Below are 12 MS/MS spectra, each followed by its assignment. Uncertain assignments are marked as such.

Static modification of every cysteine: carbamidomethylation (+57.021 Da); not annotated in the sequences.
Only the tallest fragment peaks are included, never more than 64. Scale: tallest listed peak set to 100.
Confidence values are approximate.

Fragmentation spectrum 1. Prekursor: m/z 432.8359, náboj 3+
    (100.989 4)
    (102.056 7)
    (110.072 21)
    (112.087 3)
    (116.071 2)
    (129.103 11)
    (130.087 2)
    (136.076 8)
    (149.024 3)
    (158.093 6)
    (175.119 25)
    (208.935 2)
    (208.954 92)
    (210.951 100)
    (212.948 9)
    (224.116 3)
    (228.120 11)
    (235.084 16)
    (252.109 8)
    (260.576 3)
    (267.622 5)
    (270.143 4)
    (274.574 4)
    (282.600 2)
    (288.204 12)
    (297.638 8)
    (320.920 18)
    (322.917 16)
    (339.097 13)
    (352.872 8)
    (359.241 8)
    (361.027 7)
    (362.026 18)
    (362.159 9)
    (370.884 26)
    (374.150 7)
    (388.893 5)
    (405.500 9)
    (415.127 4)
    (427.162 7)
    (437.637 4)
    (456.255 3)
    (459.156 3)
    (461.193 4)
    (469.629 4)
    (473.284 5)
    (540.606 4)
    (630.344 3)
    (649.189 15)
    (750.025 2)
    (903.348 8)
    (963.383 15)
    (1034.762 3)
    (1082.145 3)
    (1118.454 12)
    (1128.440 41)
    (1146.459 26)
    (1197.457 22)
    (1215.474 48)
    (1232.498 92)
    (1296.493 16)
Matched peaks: 175.119 [y1+ +R], 288.204 [y2+ +L], 359.241 [y3+ +A], 473.284 [y4+ +N], 252.109 [b2+ +NH], 274.574 [b4++ +E(ca)E], 339.097 [b5++ +E], 158.093 [y1-NH3+], 456.255 [y4-NH3+], 1118.454 [y9-CH4SO+], 235.084 [b2-NH3+], 224.116 [a2+], 427.162 [parent-NH3+++], 1296.493 [parent+], 102.056 [imm. E], 110.072 [imm. H], 112.087 [imm. R-NH3]
Match: NHEEEM(ox)NALR with a calcium ion in place of two protons (+37.947 Da); the site is not settled
Probability: 75%
Runners-up: anything else 25%

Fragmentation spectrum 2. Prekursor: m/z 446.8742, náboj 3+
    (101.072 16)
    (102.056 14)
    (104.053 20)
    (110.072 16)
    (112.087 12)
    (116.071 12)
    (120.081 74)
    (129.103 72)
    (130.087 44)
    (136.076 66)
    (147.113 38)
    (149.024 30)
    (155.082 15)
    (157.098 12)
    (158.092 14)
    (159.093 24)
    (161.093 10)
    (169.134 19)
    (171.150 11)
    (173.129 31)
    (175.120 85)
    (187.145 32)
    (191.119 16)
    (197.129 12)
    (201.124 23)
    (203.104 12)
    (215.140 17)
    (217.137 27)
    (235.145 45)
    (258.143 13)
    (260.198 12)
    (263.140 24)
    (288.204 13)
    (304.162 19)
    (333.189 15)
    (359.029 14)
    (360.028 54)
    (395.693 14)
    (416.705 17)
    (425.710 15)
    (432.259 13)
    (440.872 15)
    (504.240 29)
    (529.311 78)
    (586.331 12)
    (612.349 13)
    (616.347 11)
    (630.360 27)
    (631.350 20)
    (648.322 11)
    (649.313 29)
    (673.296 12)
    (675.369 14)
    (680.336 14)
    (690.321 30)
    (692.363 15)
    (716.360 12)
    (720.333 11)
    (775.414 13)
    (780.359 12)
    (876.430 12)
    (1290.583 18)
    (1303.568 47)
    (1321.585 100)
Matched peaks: 147.113 [y1+ +K], 260.198 [y2+ +L], 187.145 [y3++ +L], 876.430 [y8+], 201.124 [b2+ +SL], 129.103 [y1-H2O+], 130.087 [y1-NH3+], 173.129 [a2+], 440.872 [parent-H2O+++], 104.053 [imm. M]
Match: SLM(ox)DSDDDALLK
Probability: 45%
Runners-up: QAASGLVGQENAR plus a calcium ion in place of two protons (+37.947 Da), site not determined 20%; anything else 35%
Another sequence also explains some of the peaks.

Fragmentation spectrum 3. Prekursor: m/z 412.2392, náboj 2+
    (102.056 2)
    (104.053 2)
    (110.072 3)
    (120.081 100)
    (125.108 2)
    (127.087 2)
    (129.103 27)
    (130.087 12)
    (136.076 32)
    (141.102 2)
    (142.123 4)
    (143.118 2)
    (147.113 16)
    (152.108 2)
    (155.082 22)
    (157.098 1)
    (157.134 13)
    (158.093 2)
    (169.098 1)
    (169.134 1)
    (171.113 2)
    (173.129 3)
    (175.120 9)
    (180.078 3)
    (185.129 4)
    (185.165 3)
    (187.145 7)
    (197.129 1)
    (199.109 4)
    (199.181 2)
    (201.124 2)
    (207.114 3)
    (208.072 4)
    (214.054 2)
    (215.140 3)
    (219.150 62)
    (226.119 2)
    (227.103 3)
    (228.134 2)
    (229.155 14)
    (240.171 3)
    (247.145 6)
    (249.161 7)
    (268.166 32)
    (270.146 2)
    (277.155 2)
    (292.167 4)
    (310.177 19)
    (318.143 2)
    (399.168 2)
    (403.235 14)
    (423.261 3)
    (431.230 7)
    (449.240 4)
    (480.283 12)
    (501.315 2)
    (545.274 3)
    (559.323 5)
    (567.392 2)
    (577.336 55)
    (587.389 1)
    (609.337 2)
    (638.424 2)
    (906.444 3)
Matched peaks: 147.113 [y1+ +K], 310.177 [y2+ +Y], 423.261 [y3+ +L], 480.283 [y4+ +G], 577.336 [y5+ +P], 247.145 [b2+ +FV], 129.103 [y1-H2O+], 130.087 [y1-NH3+], 292.167 [y2-H2O+], 219.150 [a2+], 403.235 [parent-H2O++], 127.087 [int. PG-CO], 143.118 [int. GL-CO], 155.082 [int. PG], 169.134 [int. VP-CO], 171.113 [int. GL], 197.129 [int. VP], 249.161 [int. LY-CO], 268.166 [int. PGL], 277.155 [int. LY], 431.230 [int. PGLY], 120.081 [imm. F], 136.076 [imm. Y]
Match: FVPGLYK
Probability: 99%
Calculated mass: 822.4640 Da
Explained intensity: 77%
Residues whose order the peaks leave open: F1-V2

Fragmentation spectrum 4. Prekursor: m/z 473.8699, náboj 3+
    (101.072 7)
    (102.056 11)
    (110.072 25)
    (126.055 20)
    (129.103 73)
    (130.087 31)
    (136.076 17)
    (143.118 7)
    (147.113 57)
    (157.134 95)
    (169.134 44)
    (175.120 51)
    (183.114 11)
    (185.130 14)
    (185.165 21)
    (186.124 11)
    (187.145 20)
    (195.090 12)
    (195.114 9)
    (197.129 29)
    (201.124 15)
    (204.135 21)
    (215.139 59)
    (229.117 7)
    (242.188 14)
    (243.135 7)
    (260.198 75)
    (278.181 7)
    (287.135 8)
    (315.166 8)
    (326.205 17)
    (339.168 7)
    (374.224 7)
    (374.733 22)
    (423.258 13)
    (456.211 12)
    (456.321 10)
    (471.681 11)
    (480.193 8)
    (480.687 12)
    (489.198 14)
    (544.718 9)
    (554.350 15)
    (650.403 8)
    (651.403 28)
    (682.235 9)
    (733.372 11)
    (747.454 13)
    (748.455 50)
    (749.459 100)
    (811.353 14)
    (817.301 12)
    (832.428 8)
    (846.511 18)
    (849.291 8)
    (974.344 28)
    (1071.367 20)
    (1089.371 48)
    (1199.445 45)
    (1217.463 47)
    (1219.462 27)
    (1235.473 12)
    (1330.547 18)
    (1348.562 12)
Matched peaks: 147.113 [y1+ +K], 204.135 [y2+ +G], 1235.473 [y10+], 1348.562 [y11+ +L], 185.130 [b2+ +AL], 682.235 [b6+], 974.344 [b8+ +YE], 129.103 [y1-H2O+], 130.087 [y1-NH3+], 186.124 [y2-H2O+], 315.166 [y3-H2O+], 1217.463 [y10-H2O+], 1330.547 [y11-H2O+], 1199.445 [b10-NH3+], 157.134 [a2+], 102.056 [imm. E], 136.076 [imm. Y]
Match: ALEESNYELEGK, carrying a calcium ion in place of two protons (+37.947 Da) at an undetermined site
Probability: 90%
Protein match: Keratin, type I cytoskeletal 10 (KRT10, P13645)
Protein positions: 166-177

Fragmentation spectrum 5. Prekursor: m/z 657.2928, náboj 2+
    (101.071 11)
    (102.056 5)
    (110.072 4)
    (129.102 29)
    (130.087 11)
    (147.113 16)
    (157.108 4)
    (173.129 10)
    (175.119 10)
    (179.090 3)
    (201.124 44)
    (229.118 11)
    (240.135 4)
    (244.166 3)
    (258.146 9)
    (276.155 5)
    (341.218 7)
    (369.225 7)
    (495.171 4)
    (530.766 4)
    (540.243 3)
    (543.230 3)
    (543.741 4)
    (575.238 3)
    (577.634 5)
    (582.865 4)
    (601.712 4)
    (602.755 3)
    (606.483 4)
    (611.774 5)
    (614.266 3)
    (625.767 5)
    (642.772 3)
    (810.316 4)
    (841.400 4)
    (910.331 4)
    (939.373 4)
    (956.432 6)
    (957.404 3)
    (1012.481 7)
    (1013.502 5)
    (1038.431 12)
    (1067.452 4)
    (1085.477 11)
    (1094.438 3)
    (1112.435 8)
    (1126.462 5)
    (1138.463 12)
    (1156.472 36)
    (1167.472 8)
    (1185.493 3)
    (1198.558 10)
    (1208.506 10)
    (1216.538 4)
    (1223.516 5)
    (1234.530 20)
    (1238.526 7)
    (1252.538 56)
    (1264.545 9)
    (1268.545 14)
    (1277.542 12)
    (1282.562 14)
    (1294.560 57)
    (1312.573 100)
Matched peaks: 147.113 [y1+ +K], 276.155 [y2+ +E], 841.400 [y7+], 956.432 [y8+ +D], 1085.477 [y9+ +E], 543.230 [y9++], 1198.558 [y10+ +L], 229.118 [b2+ +DL], 910.331 [b8+], 1038.431 [b9+ +K], 1167.472 [b10+ +E], 129.102 [y1-H2O+], 130.087 [y1-NH3+], 258.146 [y2-H2O+], 1067.452 [y9-H2O+], 575.238 [b10-H2O++], 201.124 [a2+], 102.056 [imm. E]
Match: DLEDTEANKEK plus a sodium ion in place of a proton (+21.982 Da), site not determined
Probability: 90%
Protein match: Structural maintenance of chromosomes protein 3 (SMC3, Q9UQE7)
Protein positions: 419-429

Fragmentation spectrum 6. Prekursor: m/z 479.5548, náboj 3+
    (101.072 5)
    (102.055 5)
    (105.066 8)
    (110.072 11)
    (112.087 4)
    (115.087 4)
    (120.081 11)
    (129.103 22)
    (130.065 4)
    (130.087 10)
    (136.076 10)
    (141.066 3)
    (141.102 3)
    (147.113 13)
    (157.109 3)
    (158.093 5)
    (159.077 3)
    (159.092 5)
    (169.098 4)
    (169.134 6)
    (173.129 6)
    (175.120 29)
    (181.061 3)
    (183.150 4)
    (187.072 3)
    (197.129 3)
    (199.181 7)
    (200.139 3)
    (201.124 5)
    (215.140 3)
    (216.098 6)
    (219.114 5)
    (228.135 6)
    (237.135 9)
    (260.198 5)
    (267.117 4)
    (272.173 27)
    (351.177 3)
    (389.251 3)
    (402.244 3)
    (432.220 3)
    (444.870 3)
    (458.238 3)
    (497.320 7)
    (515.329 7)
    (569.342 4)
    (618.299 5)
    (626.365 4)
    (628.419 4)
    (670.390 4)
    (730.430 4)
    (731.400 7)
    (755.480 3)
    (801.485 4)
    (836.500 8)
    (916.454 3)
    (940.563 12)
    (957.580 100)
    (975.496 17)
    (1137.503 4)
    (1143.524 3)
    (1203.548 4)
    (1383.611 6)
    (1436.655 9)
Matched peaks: none made
Match: no peptide assigned

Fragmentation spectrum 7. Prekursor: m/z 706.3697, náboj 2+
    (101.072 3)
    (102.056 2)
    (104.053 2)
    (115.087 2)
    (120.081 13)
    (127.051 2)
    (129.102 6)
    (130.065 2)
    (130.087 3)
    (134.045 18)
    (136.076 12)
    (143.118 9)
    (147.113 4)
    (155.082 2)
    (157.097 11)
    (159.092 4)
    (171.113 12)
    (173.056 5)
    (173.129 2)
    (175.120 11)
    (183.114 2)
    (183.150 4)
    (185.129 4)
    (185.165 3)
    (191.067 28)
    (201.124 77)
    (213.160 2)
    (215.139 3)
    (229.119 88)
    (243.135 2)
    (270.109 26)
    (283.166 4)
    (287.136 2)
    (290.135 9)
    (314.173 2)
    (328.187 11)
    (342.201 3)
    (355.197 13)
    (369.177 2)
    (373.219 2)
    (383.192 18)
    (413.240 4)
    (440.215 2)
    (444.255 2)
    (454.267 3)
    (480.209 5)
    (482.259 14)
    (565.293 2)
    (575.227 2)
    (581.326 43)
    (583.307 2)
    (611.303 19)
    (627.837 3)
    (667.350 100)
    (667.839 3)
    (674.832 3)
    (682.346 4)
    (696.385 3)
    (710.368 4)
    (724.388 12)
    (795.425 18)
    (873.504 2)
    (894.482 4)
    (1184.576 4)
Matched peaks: 134.045 [y1+ +D], 191.067 [y2+ +G], 290.135 [y3+ +V], 229.119 [b2+ +DI], 328.187 [b3+ +V], 482.259 [b5+ +PG], 710.368 [b7+ +DI], 173.056 [y2-H2O+], 201.124 [a2+], 454.267 [a5+], 270.109 [int. PGD], 314.173 [int. EIA], 342.201 [int. IVE], 369.177 [int. VPGD], 383.192 [int. PGDI], 413.240 [int. VEIA], 611.303 [int. PGDIVE], 102.056 [imm. E]
Match: DIVPGDIVEIAVGD
Probability: 98%
Calculated mass: 1410.7242 Da
Explained intensity: 49%
Protein match: Sarcoplasmic/endoplasmic reticulum calcium ATPase 2 (ATP2A2, P16615)
Protein positions: 144-157
Residues whose order the peaks leave open: D1-I2, P4-G5, D6-I7, V8-A11

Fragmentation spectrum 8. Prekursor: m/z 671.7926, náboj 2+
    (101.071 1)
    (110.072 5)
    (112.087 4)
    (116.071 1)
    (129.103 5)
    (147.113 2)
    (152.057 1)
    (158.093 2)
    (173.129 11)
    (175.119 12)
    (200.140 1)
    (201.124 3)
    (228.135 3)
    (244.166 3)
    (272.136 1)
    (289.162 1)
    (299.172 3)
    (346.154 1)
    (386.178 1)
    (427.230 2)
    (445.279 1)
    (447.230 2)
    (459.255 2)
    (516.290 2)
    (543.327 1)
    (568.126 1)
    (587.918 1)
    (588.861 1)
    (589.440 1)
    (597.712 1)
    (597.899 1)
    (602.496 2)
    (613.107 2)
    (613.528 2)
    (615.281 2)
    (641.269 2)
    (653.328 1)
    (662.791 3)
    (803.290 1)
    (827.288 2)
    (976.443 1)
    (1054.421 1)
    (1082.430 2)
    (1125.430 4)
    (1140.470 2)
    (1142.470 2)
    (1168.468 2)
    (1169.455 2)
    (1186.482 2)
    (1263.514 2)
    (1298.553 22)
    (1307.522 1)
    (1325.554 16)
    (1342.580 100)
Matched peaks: 175.119 [y1+ +R], 289.162 [y2+ +N], 516.290 [y4+ +IN], 1142.470 [y9+], 201.124 [b2+ +TV], 1054.421 [b9+], 1168.468 [b10+ +N], 158.093 [y1-NH3+], 272.136 [y2-NH3+], 386.178 [y3-NH3+], 1125.430 [y9-NH3+], 173.129 [a2+], 1140.470 [a10+], 662.791 [parent-H2O++], 1342.580 [parent+], 112.087 [imm. R-NH3]
Match: TVNSNCEINNR with a sodium ion in place of a proton (+21.982 Da); the site is not settled
Probability: 40%
Runners-up: anything else 60%

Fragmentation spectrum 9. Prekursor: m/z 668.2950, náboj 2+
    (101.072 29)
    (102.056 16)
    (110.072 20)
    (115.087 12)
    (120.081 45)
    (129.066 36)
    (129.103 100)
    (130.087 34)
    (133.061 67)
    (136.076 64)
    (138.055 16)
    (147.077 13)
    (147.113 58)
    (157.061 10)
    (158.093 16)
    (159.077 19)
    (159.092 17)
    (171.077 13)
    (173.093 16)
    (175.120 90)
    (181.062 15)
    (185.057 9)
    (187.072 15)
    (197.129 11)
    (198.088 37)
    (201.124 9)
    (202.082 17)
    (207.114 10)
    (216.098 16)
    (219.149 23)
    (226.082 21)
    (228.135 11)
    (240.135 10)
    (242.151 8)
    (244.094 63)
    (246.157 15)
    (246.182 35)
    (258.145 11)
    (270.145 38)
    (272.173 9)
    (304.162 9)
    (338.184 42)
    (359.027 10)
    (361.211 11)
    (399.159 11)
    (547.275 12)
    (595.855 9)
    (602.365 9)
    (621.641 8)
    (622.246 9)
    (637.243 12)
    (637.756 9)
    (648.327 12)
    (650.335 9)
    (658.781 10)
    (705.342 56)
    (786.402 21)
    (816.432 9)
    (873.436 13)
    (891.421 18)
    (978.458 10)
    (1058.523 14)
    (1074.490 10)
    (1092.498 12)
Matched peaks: 147.113 [y1+ +K], 246.182 [y2+ +V], 361.211 [y3+ +D], 547.275 [y5+ +GE], 648.327 [y6+ +T], 705.342 [y7+ +G], 891.421 [y8+ +W], 978.458 [y9+ +S], 1092.498 [y10+ +N], 244.094 [b2+ +N(deam)Q], 129.103 [y1-H2O+], 130.087 [y1-NH3+], 1074.490 [y10-H2O+], 226.082 [b2-H2O+], 216.098 [a2+], 101.072 [imm. Q], 102.056 [imm. E], 159.092 [imm. W]
Match: N(deam)QNSWGTGEDVK
Probability: 75%
Runners-up: NQ(deam)NSWGTGEDVK 25%
These differ only in where the modification sits.
Protein match: Lamin-B1 (LMNB1, P20700)
Protein positions: 517-528

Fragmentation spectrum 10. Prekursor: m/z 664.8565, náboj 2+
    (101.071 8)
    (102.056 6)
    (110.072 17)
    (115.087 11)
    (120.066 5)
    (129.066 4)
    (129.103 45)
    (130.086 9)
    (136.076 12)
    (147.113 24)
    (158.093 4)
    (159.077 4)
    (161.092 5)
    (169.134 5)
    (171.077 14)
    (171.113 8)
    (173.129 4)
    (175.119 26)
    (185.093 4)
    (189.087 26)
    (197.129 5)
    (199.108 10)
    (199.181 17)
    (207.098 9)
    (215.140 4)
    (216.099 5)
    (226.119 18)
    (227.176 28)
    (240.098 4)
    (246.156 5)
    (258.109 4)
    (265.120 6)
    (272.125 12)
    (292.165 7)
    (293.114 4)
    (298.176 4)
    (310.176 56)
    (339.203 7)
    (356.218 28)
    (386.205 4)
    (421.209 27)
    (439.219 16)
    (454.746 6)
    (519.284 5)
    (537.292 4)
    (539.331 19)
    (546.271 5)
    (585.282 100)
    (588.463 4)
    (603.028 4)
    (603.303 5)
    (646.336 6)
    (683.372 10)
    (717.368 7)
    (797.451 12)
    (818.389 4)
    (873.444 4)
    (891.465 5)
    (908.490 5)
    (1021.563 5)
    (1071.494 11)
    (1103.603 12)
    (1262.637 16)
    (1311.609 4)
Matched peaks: 120.066 [y1+ +T], 207.098 [y2+ +S], 646.336 [y6+], 199.108 [b2+ +TP], 298.176 [b3+ +V], 683.372 [b6+ +KEQ], 908.490 [b8+ +PQ], 454.746 [b8++], 1021.563 [b9+ +L], 102.056 [y1-H2O+], 189.087 [y2-H2O+], 891.465 [b8-NH3+], 171.113 [a2+], 101.071 [imm. Q]
Match: TPVKEQPQLTST
Probability: 85%
Runners-up: anything else 15%
Calculated mass: 1327.6983 Da
Explained intensity: 15%
Protein match: Proliferation marker protein Ki-67 (MKI67, P46013)
Protein positions: 761-772
Residues whose order the peaks leave open: T1-P2, K4-Q6, P7-Q8

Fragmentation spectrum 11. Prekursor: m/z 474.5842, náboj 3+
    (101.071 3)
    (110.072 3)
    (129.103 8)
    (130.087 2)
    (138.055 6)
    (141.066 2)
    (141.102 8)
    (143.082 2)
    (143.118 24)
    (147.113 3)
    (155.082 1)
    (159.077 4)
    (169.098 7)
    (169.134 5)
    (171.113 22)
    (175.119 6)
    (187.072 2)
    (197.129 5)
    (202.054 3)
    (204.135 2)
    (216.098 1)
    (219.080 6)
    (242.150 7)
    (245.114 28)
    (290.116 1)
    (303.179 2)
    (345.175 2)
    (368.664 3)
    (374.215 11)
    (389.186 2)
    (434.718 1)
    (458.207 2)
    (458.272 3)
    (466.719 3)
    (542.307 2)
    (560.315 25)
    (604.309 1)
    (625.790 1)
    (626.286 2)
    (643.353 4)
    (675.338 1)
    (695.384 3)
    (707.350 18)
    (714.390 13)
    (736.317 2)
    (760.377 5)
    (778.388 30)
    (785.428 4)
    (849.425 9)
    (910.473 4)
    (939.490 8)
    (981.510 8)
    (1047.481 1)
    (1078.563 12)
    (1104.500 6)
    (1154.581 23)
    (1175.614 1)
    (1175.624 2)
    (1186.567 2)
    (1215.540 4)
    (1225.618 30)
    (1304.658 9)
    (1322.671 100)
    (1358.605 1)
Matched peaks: 245.114 [y2+ +PE], 939.490 [y8+], 1154.581 [y10+ +SQ], 1225.618 [y11+ +A], 1322.671 [y12+ +P], 197.129 [b2+ +VP], 604.309 [y11-H2O++], 1304.658 [y12-H2O+], 169.134 [a2+], 141.066 [int. AS-H2O], 141.102 [int. PA-CO], 159.077 [int. AS], 169.098 [int. PA], 216.098 [int. SQ], 345.175 [int. ESK], 695.384 [int. PRPESK], 101.071 [imm. Q]
Match: VPASQPRPESKPE
Probability: 55%
Runners-up: anything else 45%

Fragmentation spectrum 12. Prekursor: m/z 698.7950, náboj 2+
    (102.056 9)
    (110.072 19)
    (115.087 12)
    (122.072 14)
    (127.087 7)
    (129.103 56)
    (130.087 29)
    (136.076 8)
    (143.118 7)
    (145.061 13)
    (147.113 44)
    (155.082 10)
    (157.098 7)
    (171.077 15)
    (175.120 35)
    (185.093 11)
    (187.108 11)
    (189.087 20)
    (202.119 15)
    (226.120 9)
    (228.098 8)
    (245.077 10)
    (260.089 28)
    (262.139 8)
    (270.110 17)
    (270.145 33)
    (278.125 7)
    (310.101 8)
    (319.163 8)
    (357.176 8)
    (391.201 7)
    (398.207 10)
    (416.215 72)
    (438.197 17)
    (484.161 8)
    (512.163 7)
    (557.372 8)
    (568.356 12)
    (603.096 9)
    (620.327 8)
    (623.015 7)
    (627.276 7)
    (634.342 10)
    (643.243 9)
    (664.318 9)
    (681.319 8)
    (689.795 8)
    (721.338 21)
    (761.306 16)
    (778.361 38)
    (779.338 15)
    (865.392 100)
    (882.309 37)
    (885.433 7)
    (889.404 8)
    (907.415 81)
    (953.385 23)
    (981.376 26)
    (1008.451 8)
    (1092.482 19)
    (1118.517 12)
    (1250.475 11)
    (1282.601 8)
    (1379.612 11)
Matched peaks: 147.113 [y1+ +K], 262.139 [y2+ +D], 319.163 [y3+ +G], 416.215 [y4+ +P], 907.415 [y9+], 1008.451 [y10+ +T], 145.061 [b2+ +SG], 260.089 [b3+ +D], 882.309 [b9+], 981.376 [b10+ +V], 1250.475 [b13+ +PGD], 129.103 [y1-H2O+], 130.087 [y1-NH3+], 398.207 [y4-H2O+], 889.404 [y9-H2O+], 953.385 [a10+], 689.795 [parent-H2O++], 270.110 [int. PGD], 102.056 [imm. E]
Match: SGDETPGSEVPGDK with a sodium ion in place of a proton (+21.982 Da); the site is not settled
Probability: 90%
Protein match: Heterogeneous nuclear ribonucleoprotein U-like protein 2 (HNRNPUL2, Q1KMD3)
Protein positions: 161-174

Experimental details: The analysed material came from Homo sapiens. The study maps chromatin-bound STAG1 (SA1) interaction partners in HCT116 cells with and without acute auxin-induced RAD21 (cohesin) degradation. SA1 immunoprecipitations from untreated, auxin-treated, control siRNA and SA1 siRNA cells, plus IgG mock pulldowns, were compared by label-free quantification in three biological replicates. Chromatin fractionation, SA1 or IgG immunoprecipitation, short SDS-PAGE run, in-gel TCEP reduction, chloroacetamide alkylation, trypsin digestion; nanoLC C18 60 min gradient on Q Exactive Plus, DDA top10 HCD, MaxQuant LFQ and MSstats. Protein cleavage by trypsin. Peaks come from MaxQuant's processed lists, in which most multiply charged fragments are given as 1+.